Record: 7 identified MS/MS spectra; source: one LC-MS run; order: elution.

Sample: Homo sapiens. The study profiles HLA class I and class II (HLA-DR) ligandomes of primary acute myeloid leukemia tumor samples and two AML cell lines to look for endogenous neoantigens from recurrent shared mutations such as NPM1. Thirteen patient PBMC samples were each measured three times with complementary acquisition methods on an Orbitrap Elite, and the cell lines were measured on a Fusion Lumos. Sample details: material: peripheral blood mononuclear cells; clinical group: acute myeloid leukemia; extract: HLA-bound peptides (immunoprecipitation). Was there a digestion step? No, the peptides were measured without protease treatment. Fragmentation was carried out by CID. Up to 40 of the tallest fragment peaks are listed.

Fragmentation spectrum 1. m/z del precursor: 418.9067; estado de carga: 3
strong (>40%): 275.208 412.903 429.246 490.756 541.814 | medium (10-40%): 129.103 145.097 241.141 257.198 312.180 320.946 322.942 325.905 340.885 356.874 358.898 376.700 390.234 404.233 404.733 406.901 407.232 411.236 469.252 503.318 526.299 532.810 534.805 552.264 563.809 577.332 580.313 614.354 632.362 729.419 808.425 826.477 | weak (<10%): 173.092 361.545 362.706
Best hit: TAKQPPEIDKK
Match confidence: 99%
Mods: none | Elemental formula: C55H95N15O18 | Mass error: +0.3 ppm | Explained intensity: 71% | Order taken from the database: K3-Q4
Peak annotations: 129.103 [y1-H2O] | 145.097 [a2] | 173.092 [b2] | 257.198 [y2-H2O] | 275.208 [y2] | 312.180 [b6^2] | 361.545 [y9^3] | 376.700 [b7^2] | 390.234 [y3] | 404.733 [y7-H2O^2] | 411.236 [b4-H2O] | 412.903 [precursor-H2O^3] | 429.246 [b4] | 469.252 [y8-NH3^2] | 490.756 [b9^2] | 503.318 [y4] | 526.299 [b5] | 532.810 [y9-H2O^2] | 541.814 [y9^2] | 552.264 [internal PPEID] | 577.332 [y10^2] | 614.354 [y5-H2O] | 632.362 [y5] | 729.419 [y6]

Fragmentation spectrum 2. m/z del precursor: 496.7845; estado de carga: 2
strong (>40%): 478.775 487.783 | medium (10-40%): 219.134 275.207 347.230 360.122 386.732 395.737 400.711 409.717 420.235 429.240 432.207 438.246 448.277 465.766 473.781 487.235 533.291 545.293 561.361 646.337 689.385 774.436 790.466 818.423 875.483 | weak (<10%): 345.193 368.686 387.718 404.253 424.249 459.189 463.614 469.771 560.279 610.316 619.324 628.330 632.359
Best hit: TTTQITKTV
Match confidence: 99%
Mods: none | Elemental formula: C42H77N11O16 | Mass error: -0.5 ppm | Explained intensity: 53% | Order taken from the database: T3-Q4
Peak annotations: 219.134 [y2] | 347.230 [y3] | 386.732 [y7-H2O^2] | 387.718 [b7^2] | 395.737 [y7^2] | 429.240 [b8-H2O^2] | 432.207 [b4] | 438.246 [b8^2] | 448.277 [y4] | 487.783 [precursor-H2O^2] | 545.293 [b5] | 561.361 [y5] | 628.330 [b6-H2O] | 646.337 [b6] | 774.436 [b7] | 790.466 [y7] | 875.483 [b8]

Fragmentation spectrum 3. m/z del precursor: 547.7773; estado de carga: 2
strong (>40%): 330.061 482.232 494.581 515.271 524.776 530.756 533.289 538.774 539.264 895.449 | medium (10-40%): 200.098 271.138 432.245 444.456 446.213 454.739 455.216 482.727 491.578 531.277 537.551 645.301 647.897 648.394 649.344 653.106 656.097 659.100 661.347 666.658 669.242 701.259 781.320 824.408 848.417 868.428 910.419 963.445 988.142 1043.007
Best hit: AQAYQTGKDI
Match confidence: 99%
Mods: none | Elemental formula: C47H75N13O17 | Mass error: -0.3 ppm | Explained intensity: 41% | Order taken from the database: A1-Q2, G7-K8
Peak annotations: 200.098 [b2] | 271.138 [b3] | 432.245 [y4] | 482.232 [b9^2] | 533.289 [y5] | 538.774 [precursor-H2O^2] | 539.264 [precursor-NH3^2] | 645.301 [b6-H2O] | 661.347 [y6] | 824.408 [y7] | 848.417 [b8] | 895.449 [y8] | 963.445 [b9]

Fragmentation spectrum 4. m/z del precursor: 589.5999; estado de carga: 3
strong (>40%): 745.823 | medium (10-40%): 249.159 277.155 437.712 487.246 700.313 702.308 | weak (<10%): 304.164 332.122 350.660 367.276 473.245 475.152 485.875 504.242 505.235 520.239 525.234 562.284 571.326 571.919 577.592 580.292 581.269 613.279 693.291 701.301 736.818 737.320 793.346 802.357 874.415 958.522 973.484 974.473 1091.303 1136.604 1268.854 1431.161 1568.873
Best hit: YLSPRDDGYSTKDSY
Match confidence: 90%
Mods: none | Elemental formula: C77H111N19O29 | Mass error: -0.9 ppm | Explained intensity: 60% | Order taken from the database: P4-Y9, T11-S14
Peak annotations: 249.159 [a2] | 277.155 [b2] | 350.660 [y6^2] | 525.234 [b9-H2O^2] | 613.279 [y5] | 693.291 [y12-H2O^2] | 700.313 [y6] | 702.308 [y12^2] | 736.818 [y13-H2O^2] | 737.320 [y13-NH3^2] | 745.823 [y13^2] | 793.346 [b14^2] | 802.357 [y14^2]

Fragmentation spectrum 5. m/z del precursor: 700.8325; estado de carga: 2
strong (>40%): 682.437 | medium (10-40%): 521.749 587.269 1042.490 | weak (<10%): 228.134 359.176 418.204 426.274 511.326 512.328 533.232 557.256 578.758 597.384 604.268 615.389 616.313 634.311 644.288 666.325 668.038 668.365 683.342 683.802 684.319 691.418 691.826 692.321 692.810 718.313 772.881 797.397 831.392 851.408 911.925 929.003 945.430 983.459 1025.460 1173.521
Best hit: PWKSNPSASSGPW
Match confidence: 90%
Mods: none | Elemental formula: C64H89N17O19 | Mass error: -1.2 ppm | Explained intensity: 27% | Order taken from the database: P1-S7, G11-W13
Peak annotations: 359.176 [y3] | 521.749 [b10^2] | 533.232 [y5] | 604.268 [y6] | 691.826 [precursor-H2O^2] | 692.321 [precursor-NH3^2] | 797.397 [b7] | 851.408 [b8-NH3] | 1025.460 [b10-NH3] | 1042.490 [b10]

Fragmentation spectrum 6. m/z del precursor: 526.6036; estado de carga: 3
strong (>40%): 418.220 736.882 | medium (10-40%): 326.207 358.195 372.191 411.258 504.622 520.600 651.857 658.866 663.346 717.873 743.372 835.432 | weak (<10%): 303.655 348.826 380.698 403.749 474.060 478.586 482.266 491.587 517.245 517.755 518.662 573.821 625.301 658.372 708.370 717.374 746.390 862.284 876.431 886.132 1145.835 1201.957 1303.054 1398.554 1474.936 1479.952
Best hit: SGMEKPLPLRTDFS
Match confidence: 90%
Mods: none | Elemental formula: C69H112N18O22S | Mass error: -1.9 ppm | Explained intensity: 61% | Order taken from the database: S1-G2, E4-L7, P8-L9, R10-D12
Peak annotations: 372.191 [b7^2] | 418.220 [y7^2] | 478.586 [y12^3] | 520.600 [precursor-H2O^3] | 625.301 [y5] | 651.857 [y11^2] | 663.346 [b12^2] | 708.370 [y12-H2O^2] | 717.374 [y12^2] | 717.873 [y12^2 M+1] | 736.882 [b13^2] | 743.372 [b7] | 835.432 [y7]

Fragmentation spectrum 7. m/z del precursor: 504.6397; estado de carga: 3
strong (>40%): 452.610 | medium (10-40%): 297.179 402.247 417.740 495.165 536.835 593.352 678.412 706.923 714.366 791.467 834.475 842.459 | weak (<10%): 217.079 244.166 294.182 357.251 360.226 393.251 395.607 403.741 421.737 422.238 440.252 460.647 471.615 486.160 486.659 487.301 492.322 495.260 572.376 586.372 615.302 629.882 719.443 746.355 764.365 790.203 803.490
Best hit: VGPSVVAVPLPLHRA
Match confidence: 99%
Mods: none | Elemental formula: C70H118N20O17 | Mass error: -0.7 ppm | Explained intensity: 55% | Order taken from the database: A7-V8, P9-L10, P11-A15
Peak annotations: 297.179 [y5^2] | 402.247 [y7^2] | 422.238 [b5-H2O] | 440.252 [b5] | 452.610 [y13^3] | 471.615 [y14^3] | 487.301 [y9^2] | 536.835 [y10^2] | 586.372 [y11^2] | 593.352 [y5] | 629.882 [y12^2] | 678.412 [y13^2] | 706.923 [y14^2] | 803.490 [y7]